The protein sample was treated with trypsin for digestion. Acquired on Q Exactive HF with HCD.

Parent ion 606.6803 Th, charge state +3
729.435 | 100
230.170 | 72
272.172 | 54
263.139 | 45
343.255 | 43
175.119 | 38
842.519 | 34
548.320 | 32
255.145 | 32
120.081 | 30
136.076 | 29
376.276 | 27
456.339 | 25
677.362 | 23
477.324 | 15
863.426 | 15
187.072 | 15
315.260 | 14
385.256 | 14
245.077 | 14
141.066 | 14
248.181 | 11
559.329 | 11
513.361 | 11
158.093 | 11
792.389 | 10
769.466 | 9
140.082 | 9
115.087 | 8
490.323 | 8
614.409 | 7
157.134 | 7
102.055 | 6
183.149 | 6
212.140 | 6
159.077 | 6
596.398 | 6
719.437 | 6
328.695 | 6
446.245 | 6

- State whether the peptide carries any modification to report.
  Yes. Present: a TMT 6/10/11-plex tag on the N-terminus.

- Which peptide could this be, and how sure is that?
  [TMT6plex]-LLGTDLIADEYLPR - confident, 99%

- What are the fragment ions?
  immonium E at 102.055, immonium Y at 136.076, int(GT-H2O) at 141.066, y1-NH3 at 158.093, int(GT) at 159.077, y1 at 175.119, int(AD) at 187.072, whole tag at 230.170, int(DE) at 245.077, y2-NH3 at 255.145, y2 at 272.172, a1 at 315.260, b1 at 343.255, y3 at 385.256, b2 at 456.339, b3 at 513.361, y4 at 548.320, b4-H2O at 596.398, b4 at 614.409, y5 at 677.362, b5 at 729.435, y6 at 792.389, b6 at 842.519, y7 at 863.426

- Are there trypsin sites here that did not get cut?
  None present.